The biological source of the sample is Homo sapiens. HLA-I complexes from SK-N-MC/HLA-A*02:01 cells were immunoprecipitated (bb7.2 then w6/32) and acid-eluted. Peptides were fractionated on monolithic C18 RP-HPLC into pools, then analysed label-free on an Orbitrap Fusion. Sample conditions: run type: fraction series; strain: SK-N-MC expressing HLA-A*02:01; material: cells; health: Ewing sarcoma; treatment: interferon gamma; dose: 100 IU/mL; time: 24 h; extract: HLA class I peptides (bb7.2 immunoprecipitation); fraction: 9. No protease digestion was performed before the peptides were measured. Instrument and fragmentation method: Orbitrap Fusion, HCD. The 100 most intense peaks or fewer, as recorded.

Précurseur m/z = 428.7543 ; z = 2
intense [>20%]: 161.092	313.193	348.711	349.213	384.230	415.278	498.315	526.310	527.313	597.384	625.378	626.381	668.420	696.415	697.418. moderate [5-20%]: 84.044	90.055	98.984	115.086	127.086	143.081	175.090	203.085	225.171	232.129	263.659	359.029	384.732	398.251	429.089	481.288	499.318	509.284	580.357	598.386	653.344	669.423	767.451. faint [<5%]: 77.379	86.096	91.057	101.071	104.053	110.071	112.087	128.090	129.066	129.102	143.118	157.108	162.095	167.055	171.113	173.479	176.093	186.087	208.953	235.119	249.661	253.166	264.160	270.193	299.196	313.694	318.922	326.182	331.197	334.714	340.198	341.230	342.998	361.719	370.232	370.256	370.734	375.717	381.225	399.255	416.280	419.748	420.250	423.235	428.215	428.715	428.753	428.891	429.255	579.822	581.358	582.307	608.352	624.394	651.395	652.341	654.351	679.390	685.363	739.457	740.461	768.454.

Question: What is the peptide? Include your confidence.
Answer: RIAGQVAAA - 99%

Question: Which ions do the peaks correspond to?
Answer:
m/z 696.415: b7
m/z 526.310: b5
m/z 625.378: b6
m/z 348.711: b7++
m/z 161.092: y2
m/z 597.384: a6
m/z 384.230: b8++
m/z 697.418: b7 13C
m/z 668.420: a7
m/z 498.315: a5
m/z 349.213: b7++ 13C
m/z 527.313: b5 13C
m/z 626.381: b6 13C
m/z 313.193: b6++
m/z 384.732: b8++ 13C
m/z 398.251: b4
m/z 143.081: y2-H2O
m/z 598.386: a6 13C
m/z 84.044: Q-NH3 immonium
m/z 767.451: b8
m/z 90.055: y1
m/z 669.423: a7 13C
m/z 263.659: b5++
m/z 509.284: b5-NH3
m/z 232.129: y3
m/z 499.318: a5 13C
m/z 375.717: b8-NH3++
m/z 341.230: b3
m/z 428.753: prec++
m/z 313.694: b6++ 13C
m/z 101.071: Q immonium
m/z 768.454: b8 13C
m/z 739.457: a8
m/z 143.118: internal VA-CO
m/z 171.113: internal VA
m/z 186.087: internal GQ
m/z 253.166: b2-NH3
m/z 608.352: b6-NH3
m/z 679.390: b7-NH3
m/z 399.255: b4 13C
m/z 86.096: L/I immonium
m/z 270.193: b2
m/z 381.225: b4-NH3
m/z 419.748: prec-H2O++
m/z 129.066: internal AG
m/z 429.255: prec++ 13C
m/z 112.087: R-NH3 immonium
m/z 420.250: prec-H2O++ 13C
m/z 162.095: y2 13C
m/z 340.198: b7-NH3++
m/z 370.256: a4
m/z 331.197: y4
m/z 740.461: a8 13C
m/z 264.160: b5++ 13C

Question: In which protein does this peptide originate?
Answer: Small ribosomal subunit protein eS19 (RPS19, P39019), residues 133 to 141.

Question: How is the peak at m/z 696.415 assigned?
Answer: m/z 696.415 is labelled b7, which refers to the first 7 residues (RIAGQVA), charge 1+.

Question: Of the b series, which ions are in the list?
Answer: b2, b3, b4, b5, b6, b7 and b8.

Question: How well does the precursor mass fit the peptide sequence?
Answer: That is an error of +1.6 ppm, since the calculated m/z is 428.7536.